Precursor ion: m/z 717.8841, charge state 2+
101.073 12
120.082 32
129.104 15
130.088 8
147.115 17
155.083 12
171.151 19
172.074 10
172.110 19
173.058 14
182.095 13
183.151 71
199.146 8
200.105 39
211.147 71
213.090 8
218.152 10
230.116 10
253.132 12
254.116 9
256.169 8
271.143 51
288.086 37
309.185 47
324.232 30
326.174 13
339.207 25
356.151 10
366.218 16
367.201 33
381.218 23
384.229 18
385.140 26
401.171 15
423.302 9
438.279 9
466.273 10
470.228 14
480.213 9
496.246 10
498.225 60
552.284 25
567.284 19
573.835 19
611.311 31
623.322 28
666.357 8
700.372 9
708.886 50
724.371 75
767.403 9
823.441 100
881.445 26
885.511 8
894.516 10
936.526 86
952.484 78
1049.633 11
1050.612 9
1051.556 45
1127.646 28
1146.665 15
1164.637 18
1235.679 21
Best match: QAALVANTVADSFK
ID confidence: 90%
Next best: none close
Modifications: none
Molecular formula: C63H103N17O21
Precursor error: +1.5 ppm
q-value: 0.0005
Organism: Leuconostoc gasicomitatum
Precursor neutral mass: 1433.754 Da
Marked peaks:
mz,ion
147.115,y1+ +K
381.218,y3+ +SF
496.246,y4+ +D
567.284,y5+ +A
666.357,y6+ +V
767.403,y7+ +T
881.445,y8+ +N
952.484,y9+ +A
1051.556,y10+ +V
1164.637,y11+ +L
1235.679,y12+ +A
200.105,b2+ +QA
271.143,b3+ +A
384.229,b4+ +L
129.104,y1-H2O+
130.088,y1-NH3+
182.095,b2-H2O+
253.132,b3-H2O+
254.116,b3-NH3+
366.218,b4-H2O+
367.201,b4-NH3+
466.273,b5-NH3+
101.073,a1+
172.110,a2+
708.886,prec-H2O++
256.169,int(AAL)
120.082,imm(F)

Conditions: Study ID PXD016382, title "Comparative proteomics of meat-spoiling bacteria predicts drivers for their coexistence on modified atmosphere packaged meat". Digested with trypsin. The measurements used Q Exactive HF-X as the mass spectrometer and HCD for fragmentation.